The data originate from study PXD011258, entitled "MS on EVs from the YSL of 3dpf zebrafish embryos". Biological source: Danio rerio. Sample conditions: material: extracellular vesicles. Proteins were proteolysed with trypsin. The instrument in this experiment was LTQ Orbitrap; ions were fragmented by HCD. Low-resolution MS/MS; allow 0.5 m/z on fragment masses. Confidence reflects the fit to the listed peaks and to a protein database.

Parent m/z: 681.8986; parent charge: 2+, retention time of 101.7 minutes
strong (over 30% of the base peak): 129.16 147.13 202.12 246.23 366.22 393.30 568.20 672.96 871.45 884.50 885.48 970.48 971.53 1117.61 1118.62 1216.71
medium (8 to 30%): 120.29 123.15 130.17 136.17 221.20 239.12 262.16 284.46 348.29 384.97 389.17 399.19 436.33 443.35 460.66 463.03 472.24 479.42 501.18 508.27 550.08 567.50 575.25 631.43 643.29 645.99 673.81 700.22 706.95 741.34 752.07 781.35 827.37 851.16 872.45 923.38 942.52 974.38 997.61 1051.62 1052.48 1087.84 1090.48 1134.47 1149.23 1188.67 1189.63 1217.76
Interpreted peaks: no assignments
Proposed peptides: no reliable match